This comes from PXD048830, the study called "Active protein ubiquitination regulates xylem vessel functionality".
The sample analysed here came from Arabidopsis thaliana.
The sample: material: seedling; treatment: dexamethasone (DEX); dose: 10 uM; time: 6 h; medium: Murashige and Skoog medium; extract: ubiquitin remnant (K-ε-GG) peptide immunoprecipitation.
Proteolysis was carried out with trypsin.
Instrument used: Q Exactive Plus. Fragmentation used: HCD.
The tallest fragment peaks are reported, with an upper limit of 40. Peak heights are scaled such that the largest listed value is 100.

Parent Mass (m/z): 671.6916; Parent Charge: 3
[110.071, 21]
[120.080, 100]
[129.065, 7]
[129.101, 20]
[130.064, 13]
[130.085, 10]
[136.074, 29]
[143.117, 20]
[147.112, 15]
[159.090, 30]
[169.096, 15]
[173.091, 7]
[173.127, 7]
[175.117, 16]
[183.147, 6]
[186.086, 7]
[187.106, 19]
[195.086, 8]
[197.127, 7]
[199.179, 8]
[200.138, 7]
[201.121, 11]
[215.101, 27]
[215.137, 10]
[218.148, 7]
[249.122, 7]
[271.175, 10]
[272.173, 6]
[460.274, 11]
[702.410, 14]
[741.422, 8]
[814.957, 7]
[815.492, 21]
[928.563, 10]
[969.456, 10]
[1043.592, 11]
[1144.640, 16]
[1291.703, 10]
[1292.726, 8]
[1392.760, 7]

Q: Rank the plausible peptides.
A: VDFSTATFTDILK(gg)ELAK (prob. 0.99)

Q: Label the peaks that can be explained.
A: F immonium 120.080, y1-H2O 129.101, y1-NH3 130.085, y1 147.112, internal TA 173.091, a2 187.106, y2-H2O 200.138, y2-NH3 201.121, b2 215.101, y2 218.148, internal TF 249.122, y4 460.274, y5 702.410, y6 815.492, y7 928.563, y8 1043.592, y9 1144.640, y10 1291.703, y11 1392.760